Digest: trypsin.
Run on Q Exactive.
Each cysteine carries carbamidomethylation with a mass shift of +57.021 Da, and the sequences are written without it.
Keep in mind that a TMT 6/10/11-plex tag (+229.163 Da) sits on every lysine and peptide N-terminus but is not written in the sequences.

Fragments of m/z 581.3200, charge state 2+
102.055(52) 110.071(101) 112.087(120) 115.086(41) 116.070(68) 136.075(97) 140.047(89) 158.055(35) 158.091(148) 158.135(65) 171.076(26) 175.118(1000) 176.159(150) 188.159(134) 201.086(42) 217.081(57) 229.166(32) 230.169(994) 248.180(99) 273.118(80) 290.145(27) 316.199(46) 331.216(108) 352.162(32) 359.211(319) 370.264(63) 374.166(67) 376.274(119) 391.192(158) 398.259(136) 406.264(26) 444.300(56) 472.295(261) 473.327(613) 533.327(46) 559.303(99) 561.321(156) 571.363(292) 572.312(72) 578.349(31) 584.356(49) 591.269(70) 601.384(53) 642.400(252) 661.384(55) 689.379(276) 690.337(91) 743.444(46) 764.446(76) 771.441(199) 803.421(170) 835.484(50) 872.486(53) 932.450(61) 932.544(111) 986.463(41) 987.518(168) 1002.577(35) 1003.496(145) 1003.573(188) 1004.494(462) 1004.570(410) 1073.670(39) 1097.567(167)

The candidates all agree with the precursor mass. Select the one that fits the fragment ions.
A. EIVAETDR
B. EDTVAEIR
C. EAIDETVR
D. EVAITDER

A: EIVAETDR. Ion matches (b and y): 13 for A, 4 for B, 4 for C and 6 for D.

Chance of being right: 99%
Annotation:
  102.06 Imm-E
  112.09 Imm-R-NH3
  158.09 y1-NH3+
  175.12 y1+
  230.17 cleaved tag
  273.12 y2-NH3+
  290.15 y2+
  331.22 a1+
  359.21 b1+
  374.17 y3-NH3+
  391.19 y3+
  444.30 a2+
  472.30 b2+
  571.36 b3+
  572.31 parent-H2O++
  591.27 y5+
  642.40 b4+
  690.34 y6+
  743.44 a5+
  771.44 b5+
  803.42 y7+
  872.49 b6+
  987.52 b7+